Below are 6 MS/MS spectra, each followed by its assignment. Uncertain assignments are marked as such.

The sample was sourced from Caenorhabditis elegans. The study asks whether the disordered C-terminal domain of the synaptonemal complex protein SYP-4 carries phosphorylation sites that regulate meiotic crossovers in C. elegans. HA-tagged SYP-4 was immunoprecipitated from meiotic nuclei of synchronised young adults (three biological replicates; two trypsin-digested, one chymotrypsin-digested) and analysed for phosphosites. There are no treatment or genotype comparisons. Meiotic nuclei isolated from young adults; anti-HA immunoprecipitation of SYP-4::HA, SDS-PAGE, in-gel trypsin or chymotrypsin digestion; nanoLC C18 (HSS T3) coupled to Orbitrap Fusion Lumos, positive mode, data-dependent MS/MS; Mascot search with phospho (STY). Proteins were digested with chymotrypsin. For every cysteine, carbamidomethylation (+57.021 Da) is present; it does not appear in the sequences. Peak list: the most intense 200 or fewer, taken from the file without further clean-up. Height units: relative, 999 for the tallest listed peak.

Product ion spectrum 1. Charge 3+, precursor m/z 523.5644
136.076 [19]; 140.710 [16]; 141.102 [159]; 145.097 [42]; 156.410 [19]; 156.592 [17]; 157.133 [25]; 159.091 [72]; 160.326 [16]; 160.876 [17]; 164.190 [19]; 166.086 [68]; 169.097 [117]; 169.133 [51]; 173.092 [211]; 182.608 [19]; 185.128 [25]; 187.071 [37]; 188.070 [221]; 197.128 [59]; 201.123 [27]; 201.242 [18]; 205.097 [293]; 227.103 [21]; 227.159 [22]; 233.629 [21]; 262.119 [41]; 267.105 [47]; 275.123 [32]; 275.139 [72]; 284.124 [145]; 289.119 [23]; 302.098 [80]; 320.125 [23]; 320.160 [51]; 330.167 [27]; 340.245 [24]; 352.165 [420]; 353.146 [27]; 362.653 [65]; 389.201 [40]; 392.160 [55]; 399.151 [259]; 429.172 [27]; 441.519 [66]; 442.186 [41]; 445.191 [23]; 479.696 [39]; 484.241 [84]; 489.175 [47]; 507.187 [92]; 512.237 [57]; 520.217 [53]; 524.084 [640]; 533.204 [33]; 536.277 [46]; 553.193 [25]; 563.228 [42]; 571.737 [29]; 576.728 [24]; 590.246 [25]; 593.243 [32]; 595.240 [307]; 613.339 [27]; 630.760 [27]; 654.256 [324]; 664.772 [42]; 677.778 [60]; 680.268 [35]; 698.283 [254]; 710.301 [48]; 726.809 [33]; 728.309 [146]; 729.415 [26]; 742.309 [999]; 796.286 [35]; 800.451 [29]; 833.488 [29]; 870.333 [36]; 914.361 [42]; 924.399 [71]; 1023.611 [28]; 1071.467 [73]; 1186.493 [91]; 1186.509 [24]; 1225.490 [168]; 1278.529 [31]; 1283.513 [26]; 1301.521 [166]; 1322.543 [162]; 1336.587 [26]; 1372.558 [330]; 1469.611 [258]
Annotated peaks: y1+ = 166.086, a2+ = 169.133, b2+ = 197.128, y5+ = 536.277, y10+ = 1071.467, y11+ = 1186.493, y12-H2O+ = 1283.513, y12+ = 1301.521, y13+ = 1372.558, y14+ = 1469.611
Putative IDs:
1. VPADDLTDPAPATTF and a calcium ion in place of two protons (+37.947 Da), position not fixed by the fragments | tentative

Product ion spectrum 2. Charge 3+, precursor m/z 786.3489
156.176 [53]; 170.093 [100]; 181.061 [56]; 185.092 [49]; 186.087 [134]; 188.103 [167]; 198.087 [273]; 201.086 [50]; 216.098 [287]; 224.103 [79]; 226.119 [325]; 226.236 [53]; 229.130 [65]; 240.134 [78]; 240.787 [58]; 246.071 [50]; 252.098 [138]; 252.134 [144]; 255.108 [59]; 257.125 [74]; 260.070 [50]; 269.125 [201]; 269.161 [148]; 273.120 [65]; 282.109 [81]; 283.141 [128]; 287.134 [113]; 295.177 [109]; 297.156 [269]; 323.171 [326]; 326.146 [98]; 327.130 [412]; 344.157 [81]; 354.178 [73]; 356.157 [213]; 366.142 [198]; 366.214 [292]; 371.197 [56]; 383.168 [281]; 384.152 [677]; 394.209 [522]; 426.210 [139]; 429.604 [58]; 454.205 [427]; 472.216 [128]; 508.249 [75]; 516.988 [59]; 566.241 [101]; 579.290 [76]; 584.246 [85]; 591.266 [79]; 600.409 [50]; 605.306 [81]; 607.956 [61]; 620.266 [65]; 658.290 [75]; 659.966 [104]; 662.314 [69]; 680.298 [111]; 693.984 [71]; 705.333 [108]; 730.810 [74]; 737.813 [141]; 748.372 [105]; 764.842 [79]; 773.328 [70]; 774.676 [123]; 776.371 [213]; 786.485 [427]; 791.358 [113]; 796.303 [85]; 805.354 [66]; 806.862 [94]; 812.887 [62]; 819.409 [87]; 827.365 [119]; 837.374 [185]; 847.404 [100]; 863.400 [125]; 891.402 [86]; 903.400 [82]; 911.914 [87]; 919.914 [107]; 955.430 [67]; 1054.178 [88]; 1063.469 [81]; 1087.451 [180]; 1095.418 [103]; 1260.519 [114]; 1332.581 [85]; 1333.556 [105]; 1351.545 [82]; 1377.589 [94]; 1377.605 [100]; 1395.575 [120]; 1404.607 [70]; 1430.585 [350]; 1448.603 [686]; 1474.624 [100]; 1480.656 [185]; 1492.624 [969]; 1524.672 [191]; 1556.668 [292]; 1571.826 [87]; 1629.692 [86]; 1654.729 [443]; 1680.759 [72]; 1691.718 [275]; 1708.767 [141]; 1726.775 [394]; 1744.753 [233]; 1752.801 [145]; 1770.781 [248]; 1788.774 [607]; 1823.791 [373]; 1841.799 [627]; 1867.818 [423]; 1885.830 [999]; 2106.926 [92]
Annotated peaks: internal-AGG = 186.087, a2+ = 188.103, b2-H2O+ = 198.087, b2+ = 216.098, internal-GAP = 226.119, internal-AAP = 240.134, internal-PPG = 252.134, internal-AGGA = 257.125, b3-H2O+ = 269.125, internal-SAGG = 273.120, internal-GGAP = 283.141, b3+ = 287.134, internal-PGAA = 297.156, internal-GAPP = 323.171, b4-H2O+ = 326.146, b4-NH3+ = 327.130, b4+ = 344.157, internal-PGGAA = 354.178, b5-H2O+ = 383.168, b5-NH3+ = 384.152, internal-PPGAA = 394.209, b6-H2O+ = 454.205, b6+ = 472.216, b9-H2O+ = 705.333, b10-H2O+ = 776.371, b11-H2O+ = 847.404, y16+ = 1395.575, y17-H2O+ = 1474.624, y17+ = 1492.624, y20+ = 1691.718, y21+ = 1788.774, y22-H2O+ = 1867.818, y22+ = 1885.830, b26-H2O+ = 2106.926
Putative IDs:
1. QSAGGAPPGAAPGGAAGGAGGPTIEEVD and a calcium ion in place of two protons (+37.947 Da), position not fixed by the fragments | tentative

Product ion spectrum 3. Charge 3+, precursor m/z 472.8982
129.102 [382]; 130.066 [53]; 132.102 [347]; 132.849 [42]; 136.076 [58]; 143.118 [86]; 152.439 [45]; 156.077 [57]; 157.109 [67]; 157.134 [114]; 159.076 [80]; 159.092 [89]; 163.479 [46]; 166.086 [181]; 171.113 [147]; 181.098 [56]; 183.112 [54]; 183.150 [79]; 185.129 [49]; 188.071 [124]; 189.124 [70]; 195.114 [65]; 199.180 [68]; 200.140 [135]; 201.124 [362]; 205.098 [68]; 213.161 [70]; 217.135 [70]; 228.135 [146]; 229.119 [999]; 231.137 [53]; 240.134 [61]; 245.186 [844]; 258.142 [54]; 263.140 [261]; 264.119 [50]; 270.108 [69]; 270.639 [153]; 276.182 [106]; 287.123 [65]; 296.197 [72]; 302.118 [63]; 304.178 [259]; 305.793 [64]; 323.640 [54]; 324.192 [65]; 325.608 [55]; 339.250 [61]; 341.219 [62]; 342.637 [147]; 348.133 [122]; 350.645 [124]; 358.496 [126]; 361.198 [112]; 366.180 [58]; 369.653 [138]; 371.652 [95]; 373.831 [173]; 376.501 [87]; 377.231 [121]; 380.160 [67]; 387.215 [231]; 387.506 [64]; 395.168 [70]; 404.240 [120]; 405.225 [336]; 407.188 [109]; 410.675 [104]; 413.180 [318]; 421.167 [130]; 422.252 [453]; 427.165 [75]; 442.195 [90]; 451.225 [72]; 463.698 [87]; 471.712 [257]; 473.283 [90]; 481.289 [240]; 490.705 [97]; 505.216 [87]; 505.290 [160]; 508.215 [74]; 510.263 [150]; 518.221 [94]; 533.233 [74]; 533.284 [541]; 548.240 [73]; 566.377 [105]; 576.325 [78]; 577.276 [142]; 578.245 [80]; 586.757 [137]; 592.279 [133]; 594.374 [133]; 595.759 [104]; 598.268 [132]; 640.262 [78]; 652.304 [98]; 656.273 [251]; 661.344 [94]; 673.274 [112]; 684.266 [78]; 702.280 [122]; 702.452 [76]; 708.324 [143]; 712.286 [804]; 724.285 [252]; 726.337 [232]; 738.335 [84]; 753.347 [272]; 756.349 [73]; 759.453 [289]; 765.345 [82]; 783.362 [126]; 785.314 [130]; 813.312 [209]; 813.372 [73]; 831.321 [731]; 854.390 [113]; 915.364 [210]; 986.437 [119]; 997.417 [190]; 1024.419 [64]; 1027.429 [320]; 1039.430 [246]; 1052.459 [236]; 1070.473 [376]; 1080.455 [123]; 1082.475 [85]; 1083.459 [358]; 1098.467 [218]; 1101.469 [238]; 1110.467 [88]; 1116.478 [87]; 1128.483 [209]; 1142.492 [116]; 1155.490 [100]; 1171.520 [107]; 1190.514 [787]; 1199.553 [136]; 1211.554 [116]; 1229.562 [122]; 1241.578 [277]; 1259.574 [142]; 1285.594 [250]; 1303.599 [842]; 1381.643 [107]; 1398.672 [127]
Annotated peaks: y1+ = 132.102, y2+ = 245.186, b4-H2O++ = 258.142, a2+ = 276.182, b2+ = 304.178, b7-NH3++ = 366.180, a3+ = 377.231, b3-H2O+ = 387.215, b3+ = 405.225, a4+ = 505.290, b4+ = 533.284, b11-NH3++ = 578.245, b11++ = 586.757, b6+ = 661.344, y7-H2O+ = 738.335, y7+ = 756.349, y8+ = 813.372, b8+ = 915.364, b9-NH3+ = 997.417, b10-H2O+ = 1083.459, b10+ = 1101.469, b12+ = 1285.594
Putative IDs:
1. RFTQAGSEVSALL + a calcium ion in place of two protons (+37.947 Da) (site open) | good

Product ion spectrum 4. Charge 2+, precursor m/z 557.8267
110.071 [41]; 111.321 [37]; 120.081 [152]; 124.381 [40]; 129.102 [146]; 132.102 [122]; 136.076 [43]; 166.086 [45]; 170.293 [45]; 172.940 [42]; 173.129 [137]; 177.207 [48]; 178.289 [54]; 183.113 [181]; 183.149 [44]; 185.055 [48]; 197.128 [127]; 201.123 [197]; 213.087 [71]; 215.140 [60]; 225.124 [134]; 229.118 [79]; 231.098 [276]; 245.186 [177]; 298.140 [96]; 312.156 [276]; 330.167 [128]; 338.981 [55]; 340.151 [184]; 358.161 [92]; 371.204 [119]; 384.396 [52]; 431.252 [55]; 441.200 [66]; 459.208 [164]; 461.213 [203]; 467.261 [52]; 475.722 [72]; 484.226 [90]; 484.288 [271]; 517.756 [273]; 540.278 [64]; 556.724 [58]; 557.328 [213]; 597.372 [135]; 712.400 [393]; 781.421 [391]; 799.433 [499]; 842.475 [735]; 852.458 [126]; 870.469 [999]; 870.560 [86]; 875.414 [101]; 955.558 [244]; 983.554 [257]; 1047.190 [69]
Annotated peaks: y1+ = 132.102, internal-DI-CO = 201.123, internal-DI = 229.118, y2+ = 245.186, b3+ = 371.204, b4-NH3+ = 467.261, b4+ = 484.288, b5+ = 597.372, b6+ = 712.400, b7-H2O+ = 781.421, b7+ = 799.433, a8+ = 842.475, b8-H2O+ = 852.458, b8+ = 870.469, a9+ = 955.558, b9+ = 983.554
Putative IDs:
1. RVDILDSALL | firm

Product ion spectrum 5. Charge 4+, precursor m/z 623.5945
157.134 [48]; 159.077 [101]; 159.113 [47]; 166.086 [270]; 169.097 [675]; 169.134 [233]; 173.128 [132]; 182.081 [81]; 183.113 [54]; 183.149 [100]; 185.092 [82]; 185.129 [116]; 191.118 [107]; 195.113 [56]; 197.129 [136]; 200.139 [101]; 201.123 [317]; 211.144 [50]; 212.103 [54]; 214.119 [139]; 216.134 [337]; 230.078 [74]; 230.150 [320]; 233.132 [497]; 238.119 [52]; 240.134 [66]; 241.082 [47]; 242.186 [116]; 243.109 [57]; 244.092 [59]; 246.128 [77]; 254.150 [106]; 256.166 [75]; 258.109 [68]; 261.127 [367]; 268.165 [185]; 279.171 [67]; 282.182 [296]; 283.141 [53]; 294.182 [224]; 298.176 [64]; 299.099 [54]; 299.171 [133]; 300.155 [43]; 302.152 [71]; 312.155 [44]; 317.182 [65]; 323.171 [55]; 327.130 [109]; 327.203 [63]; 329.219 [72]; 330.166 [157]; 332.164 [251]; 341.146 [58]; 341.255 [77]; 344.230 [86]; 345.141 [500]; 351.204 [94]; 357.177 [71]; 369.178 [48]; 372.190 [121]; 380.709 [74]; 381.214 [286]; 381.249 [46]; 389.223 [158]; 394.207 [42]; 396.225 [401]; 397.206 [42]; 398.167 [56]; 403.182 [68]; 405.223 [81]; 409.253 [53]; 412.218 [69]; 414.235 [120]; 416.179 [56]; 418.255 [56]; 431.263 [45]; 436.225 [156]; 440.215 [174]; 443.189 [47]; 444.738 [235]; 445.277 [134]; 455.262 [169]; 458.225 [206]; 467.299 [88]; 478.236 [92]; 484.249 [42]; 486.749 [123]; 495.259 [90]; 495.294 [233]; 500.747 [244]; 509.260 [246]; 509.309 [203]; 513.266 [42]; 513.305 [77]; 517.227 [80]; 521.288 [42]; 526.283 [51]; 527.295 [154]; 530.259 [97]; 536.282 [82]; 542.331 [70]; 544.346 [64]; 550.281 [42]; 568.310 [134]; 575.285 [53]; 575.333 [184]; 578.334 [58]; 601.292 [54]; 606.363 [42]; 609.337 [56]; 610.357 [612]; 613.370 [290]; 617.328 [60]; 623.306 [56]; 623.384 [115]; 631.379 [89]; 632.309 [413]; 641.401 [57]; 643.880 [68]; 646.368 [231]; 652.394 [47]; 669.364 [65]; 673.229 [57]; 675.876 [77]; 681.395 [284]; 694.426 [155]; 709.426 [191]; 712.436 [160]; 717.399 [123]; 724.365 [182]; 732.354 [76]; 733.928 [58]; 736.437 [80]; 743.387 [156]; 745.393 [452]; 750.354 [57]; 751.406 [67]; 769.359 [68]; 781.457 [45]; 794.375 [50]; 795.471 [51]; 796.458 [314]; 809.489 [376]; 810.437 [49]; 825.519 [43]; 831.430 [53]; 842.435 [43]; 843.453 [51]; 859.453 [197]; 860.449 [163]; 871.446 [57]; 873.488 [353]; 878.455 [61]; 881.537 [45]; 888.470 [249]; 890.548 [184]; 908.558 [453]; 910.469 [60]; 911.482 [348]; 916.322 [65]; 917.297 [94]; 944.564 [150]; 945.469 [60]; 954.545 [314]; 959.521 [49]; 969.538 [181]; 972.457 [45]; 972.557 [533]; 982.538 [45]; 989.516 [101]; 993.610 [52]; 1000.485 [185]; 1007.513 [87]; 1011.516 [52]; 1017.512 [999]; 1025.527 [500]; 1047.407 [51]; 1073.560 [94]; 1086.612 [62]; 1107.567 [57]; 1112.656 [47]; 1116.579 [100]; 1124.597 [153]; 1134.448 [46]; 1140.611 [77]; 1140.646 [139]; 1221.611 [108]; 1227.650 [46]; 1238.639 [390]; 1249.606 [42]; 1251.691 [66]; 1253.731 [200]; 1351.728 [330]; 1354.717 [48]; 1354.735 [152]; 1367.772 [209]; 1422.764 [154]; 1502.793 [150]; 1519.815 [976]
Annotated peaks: y1+ = 166.086, b2-CH4SO+ = 197.129, a2+ = 233.132, b2+ = 261.127, b3-CH4SO+ = 268.165, internal-PAI = 282.182, y2+ = 294.182, internal-AIN = 299.171, internal-TKS = 317.182, internal-INV = 327.203, internal-VTK = 329.219, b3+ = 332.164, internal-LKV = 341.255, internal-KSK = 344.230, internal-AKGD = 372.190, y3+ = 381.214, internal-VPAI = 381.249, internal-PAIN = 396.225, internal-DSVT = 403.182, internal-KGDL = 414.235, internal-VNDS = 416.179, internal-NVND = 443.189, internal-TKSK = 445.277, internal-PAINV = 495.294, y4+ = 509.309, y9++ = 513.266, b6-CH4SO+ = 568.310, internal-PAINVN = 609.337, y5+ = 610.357, b6+ = 632.309, b13-NH3++ = 675.876, b7-CH4SO+ = 681.395, y6+ = 709.426, a7+ = 717.399, b14++ = 733.928, b7+ = 745.393, y14-H2O++ = 751.406, y7+ = 796.458, b8-CH4SO+ = 809.489, b8+ = 873.488, b9-CH4SO+ = 908.558, y8+ = 911.482, a9+ = 944.564, b9-H2O+ = 954.545, b9+ = 972.557, y9-H2O+ = 1007.513, y9+ = 1025.527, y10-NH3+ = 1107.567, a11+ = 1112.656, y10+ = 1124.597, b11+ = 1140.646, y11-NH3+ = 1221.611, y11+ = 1238.639, b12+ = 1253.731, y12+ = 1351.728, b13+ = 1367.772, y13+ = 1422.764, y14-NH3+ = 1502.793, y14+ = 1519.815
Putative IDs:
1. M[+15.9949]LAKGDLKVPAINVNDSVTKSKF | firm

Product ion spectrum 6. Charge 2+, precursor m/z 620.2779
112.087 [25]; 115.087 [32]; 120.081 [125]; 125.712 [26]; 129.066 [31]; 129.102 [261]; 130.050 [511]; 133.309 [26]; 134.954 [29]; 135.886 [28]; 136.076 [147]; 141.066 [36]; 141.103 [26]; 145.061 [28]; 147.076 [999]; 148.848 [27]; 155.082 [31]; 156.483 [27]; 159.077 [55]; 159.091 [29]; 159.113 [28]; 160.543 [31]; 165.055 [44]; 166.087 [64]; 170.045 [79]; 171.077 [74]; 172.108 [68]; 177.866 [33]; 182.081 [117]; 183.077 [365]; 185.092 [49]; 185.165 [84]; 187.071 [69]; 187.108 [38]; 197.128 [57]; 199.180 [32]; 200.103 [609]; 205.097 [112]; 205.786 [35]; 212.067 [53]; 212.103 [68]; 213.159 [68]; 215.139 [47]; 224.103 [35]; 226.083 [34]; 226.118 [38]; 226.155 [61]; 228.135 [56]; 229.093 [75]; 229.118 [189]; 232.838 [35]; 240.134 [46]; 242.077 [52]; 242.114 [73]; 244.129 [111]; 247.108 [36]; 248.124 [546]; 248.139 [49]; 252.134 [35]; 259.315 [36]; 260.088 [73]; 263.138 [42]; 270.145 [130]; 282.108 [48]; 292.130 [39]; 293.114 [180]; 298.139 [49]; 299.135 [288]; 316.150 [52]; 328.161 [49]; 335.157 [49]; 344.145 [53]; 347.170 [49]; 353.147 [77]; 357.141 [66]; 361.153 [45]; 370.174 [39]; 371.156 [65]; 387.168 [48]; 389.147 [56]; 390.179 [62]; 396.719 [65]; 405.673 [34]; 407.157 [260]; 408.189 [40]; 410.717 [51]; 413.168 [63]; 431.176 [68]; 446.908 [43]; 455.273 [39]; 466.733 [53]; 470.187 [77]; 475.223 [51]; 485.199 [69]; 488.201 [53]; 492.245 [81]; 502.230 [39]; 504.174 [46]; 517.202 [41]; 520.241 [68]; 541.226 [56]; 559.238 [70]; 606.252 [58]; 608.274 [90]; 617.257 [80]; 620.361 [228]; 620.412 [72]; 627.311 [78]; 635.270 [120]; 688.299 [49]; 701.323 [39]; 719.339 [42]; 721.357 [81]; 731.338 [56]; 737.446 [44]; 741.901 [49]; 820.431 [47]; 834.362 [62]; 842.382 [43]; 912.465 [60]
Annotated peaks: imm F = 120.081, y1-H2O+ = 129.066, y1-NH3+ = 130.050, y1+ = 147.076, a2+ = 172.108, b2-NH3+ = 183.077, b2+ = 200.103, internal-GSD-H2O = 242.077, y2+ = 248.124, internal-GSD = 260.088, internal-FGS = 292.130, internal-SDL-H2O = 298.139, internal-SDL = 316.150, y3+ = 335.157, internal-DLD = 344.145, b3+ = 347.170, b4-NH3+ = 387.168, internal-FGSD = 407.157, internal-SDLD = 431.176, b6+ = 606.252, b7-H2O+ = 701.323, b7+ = 719.339, b8+ = 834.362
Putative IDs:
1. AQFGSDLDASTQ | firm